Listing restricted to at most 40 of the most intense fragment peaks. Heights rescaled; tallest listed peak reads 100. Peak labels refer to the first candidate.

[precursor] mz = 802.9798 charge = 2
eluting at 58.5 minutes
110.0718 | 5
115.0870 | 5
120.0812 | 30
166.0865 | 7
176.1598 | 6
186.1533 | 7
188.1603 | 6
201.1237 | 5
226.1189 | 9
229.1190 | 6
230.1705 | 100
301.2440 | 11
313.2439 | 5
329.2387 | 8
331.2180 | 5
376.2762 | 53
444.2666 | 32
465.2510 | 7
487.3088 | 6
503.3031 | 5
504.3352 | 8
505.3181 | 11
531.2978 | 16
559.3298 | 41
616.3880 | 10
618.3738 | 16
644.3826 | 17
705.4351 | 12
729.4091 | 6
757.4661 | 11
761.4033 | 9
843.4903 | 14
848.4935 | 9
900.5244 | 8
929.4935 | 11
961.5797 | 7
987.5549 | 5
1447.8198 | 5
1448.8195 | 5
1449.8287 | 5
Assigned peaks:
m/z 230.17: tag ion
m/z 301.24: a1+
m/z 329.24: b1+
m/z 376.28: y1+
m/z 444.27: b2+
m/z 487.31: y2-H2O+
m/z 503.30: a3+
m/z 505.32: y2+
m/z 531.30: b3+
m/z 616.39: a4+
m/z 644.38: b4+
m/z 705.44: y4+
m/z 757.47: b5+
m/z 848.49: y5+
m/z 900.52: b6+
m/z 961.58: y6+
m/z 987.55: b7+
Shortlist:
1) [TMT6plex]-VDSLLE[Methyl]SLEK[TMT6plex] - 0.90
Error: +0.8 ppm
Matched intensity: 59%
Protein: Heterogeneous nuclear ribonucleoproteins C1/C2 (Hnrnpc, Q9Z204)
Protein positions: 208-217

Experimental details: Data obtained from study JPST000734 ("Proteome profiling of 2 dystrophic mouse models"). The analysed material came from Mus musculus. Sample conditions: strain: C57BL/6 background; material: tibialis anterior muscle; health: mixed: healthy and Duchenne muscular dystrophy models; time: 16 weeks of age; multiplexed genotypes: wild type, mdx, mdx52 (3 mice each); fraction: IEF fraction 39. Enzyme: trypsin. Spectra were acquired by HCD fragmentation; the instrument was Q Exactive.